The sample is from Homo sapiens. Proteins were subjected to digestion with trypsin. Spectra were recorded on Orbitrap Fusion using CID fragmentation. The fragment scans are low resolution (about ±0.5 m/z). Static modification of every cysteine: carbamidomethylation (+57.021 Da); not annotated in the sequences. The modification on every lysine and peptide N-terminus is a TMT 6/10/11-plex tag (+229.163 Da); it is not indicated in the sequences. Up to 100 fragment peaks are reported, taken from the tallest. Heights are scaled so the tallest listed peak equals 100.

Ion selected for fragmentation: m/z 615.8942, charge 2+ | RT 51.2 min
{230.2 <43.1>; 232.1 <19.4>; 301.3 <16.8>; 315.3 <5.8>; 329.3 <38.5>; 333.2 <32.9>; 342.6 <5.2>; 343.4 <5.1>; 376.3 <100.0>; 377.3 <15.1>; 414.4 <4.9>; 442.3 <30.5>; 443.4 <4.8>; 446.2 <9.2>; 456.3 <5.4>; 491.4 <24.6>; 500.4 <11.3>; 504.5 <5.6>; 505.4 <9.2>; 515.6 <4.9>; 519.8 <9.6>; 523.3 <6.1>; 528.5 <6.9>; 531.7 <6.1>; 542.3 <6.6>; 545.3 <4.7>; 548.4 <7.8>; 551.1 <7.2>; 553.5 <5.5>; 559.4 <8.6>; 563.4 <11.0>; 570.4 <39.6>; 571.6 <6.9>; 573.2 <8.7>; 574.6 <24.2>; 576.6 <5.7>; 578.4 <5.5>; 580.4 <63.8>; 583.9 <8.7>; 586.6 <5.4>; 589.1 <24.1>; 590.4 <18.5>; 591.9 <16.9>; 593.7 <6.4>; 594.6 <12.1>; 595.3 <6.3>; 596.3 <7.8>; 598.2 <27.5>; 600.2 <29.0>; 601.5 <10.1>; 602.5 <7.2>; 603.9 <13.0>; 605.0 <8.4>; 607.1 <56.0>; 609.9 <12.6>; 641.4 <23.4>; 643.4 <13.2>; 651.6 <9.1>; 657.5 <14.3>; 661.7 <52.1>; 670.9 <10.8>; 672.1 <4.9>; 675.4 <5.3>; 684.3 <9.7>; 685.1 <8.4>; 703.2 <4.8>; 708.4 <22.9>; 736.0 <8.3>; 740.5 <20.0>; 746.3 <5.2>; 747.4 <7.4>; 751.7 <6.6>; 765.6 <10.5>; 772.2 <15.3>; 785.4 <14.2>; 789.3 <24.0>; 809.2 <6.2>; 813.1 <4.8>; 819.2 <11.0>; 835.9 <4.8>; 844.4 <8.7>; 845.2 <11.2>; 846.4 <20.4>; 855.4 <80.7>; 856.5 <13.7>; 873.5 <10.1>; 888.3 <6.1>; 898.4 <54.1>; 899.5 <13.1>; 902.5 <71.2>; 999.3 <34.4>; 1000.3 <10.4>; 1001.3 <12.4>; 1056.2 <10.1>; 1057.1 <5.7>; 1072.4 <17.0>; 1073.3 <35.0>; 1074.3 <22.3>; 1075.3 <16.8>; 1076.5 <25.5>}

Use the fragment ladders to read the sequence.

The precursor ion (m/z 615.8942, charge 2+) has a neutral mass of 1229.774 Da.

We read the y series from the C-terminus, starting from water plus a proton (19.018):
y1 376.3: +357.3 = K(+229.16)
y2 491.4: +115.1 = D
y4 661.7: +170.3 = tentatively A + V, or G + L/I, order unknown
y5 789.3: +127.6 = Q
y6 902.5: +113.2 = L/I
From: last y ion; to: whole peptide (MH+); difference: 328.3 = V with the terminal +229.16

b ladder (N-terminus first), start = proton (1.007):
b1 329.3: +328.3 = V with the terminal +229.16
b2 442.3: +113.0 = L/I
b3 570.4: +128.1 = Q
b4 641.4: +71.0 = A
b5 740.5: +99.1 = V
b6 855.4: +114.9 = D
End of the b ladder to MH+ - H2O: 357.4 = K(+229.16)

Spectrum assigned to VLQAVDK (calc. 1229.775 Da). Telling L from I takes more than these masses.

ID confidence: firm, 99%
Peak identities:
376.3 → y1
491.4 → y2
661.7 → y4
789.3 → y5
902.5 → y6
329.3 → b1
442.3 → b2
570.4 → b3
641.4 → b4
740.5 → b5
855.4 → b6
643.4 → y4-H2O
553.5 → b3-NH3
301.3 → a1
414.4 → a2
542.3 → a3
607.1 → parent-H2O 2+
377.3 → y1 isotope
443.4 → b2 isotope
571.6 → b3 isotope
856.5 → b6 isotope